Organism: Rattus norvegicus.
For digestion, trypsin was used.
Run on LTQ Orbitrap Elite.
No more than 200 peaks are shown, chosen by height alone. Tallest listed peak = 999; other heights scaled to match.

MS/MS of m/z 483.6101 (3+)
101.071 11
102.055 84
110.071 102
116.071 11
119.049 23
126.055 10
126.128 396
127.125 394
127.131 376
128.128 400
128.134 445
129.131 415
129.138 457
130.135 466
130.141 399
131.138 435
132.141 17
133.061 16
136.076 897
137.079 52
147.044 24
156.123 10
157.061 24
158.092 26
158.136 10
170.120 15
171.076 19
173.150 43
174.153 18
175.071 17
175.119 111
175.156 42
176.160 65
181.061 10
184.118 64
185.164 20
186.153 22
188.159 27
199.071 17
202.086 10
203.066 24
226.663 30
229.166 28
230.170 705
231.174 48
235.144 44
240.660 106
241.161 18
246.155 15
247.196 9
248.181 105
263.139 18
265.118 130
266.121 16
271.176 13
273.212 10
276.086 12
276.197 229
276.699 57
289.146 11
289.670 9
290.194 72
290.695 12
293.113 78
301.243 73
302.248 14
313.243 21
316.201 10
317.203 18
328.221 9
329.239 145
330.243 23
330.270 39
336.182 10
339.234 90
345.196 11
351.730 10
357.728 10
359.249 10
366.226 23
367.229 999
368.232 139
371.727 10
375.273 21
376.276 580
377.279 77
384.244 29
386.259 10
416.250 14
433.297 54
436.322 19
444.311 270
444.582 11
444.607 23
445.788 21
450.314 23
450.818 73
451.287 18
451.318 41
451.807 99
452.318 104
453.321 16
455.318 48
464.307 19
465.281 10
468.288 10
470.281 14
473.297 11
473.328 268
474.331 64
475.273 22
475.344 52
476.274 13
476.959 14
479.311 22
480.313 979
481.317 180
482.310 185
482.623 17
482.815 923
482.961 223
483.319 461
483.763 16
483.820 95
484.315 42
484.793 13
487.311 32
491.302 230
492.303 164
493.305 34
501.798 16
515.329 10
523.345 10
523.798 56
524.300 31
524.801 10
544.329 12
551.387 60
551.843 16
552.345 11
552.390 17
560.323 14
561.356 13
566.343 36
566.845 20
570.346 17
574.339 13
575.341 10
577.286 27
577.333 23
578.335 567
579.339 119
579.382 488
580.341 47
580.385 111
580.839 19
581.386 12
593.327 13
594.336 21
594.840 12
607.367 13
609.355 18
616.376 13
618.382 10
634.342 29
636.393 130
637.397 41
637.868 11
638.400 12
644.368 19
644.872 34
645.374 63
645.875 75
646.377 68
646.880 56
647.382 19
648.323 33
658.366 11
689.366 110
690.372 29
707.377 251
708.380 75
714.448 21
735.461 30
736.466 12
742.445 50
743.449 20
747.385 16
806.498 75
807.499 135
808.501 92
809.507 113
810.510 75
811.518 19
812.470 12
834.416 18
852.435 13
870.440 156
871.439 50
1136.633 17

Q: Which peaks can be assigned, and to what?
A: 376.276 is y1 | 491.302 is y2 | 246.155 is y2^2 | 578.335 is y3 | 289.670 is y3^2 | 707.377 is y4 | 870.440 is y5 | 367.229 is b1 | 184.118 is b1^2 | 480.313 is b2 | 240.660 is b2^2 | 579.382 is b3 | 290.194 is b3^2 | 742.445 is b4 | 371.727 is b4^2 | 359.249 is y1-17 | 473.297 is y2-18 | 560.323 is y3-18 | 689.366 is y4-18 | 852.435 is y5-18 | 339.234 is a1 | 452.318 is a2 | 551.387 is a3 | 714.448 is a4 | 175.071 is internal SD-28 | 203.066 is internal SD | 235.144 is internal VY-28 | 263.139 is internal VY | 265.118 is internal YE-28 | 293.113 is internal YE | 102.055 is immonium E | 110.071 is immonium H | 136.076 is immonium Y | 230.170 is whole tag | 126.128 is reporter | 127.125 is reporter | 127.131 is reporter | 128.128 is reporter | 128.134 is reporter | 129.131 is reporter | 129.138 is reporter | 130.135 is reporter | 130.141 is reporter | 131.138 is reporter | 132.141 is reporter+i | 137.079 is immonium Y+i | 231.174 is whole tag+i | 241.161 is b2^2+i | 266.121 is internal YE-28+i | 290.695 is b3^2+i | 368.232 is b1+i | 377.279 is y1+i | 453.321 is a2+i | 481.317 is b2+i | 552.390 is a3+i | 579.339 is y3+i | 580.341 is y3+2i | 580.385 is b3+i | 581.386 is b3+2i | 690.372 is y4-18+i | 708.380 is y4+i | 743.449 is b4+i | 871.439 is y5+i

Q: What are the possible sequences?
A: (tmt)-HLVYESDK(tmt) - very high, 99%